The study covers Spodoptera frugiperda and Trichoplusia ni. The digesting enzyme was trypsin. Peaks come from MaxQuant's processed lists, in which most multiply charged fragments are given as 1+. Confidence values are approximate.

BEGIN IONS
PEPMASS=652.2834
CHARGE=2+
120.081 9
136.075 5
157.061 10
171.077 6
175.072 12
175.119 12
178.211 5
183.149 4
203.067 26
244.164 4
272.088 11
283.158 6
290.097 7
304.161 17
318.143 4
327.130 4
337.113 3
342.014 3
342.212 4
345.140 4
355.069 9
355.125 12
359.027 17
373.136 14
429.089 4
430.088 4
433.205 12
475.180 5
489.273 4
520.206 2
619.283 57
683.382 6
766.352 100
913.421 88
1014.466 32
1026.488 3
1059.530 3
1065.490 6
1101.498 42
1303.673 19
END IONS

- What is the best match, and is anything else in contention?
  SDSTFFWEER - high, 99%

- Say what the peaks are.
  120.081 imm F, 175.072 a2, 175.119 y1, 203.067 b2, 272.088 b3-H2O, 290.097 b3, 304.161 y2, 373.136 b4-H2O, 433.205 y3, 520.206 b5-H2O, 619.283 y4, 766.352 y5, 913.421 y6, 1014.466 y7, 1101.498 y8

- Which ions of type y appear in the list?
  y1, y2, y3, y4, y5, y6, y7 and y8.

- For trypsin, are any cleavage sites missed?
  The peptide contains none.

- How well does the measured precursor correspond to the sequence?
  The calculated m/z comes out at 652.2831, for an error of +0.4 ppm.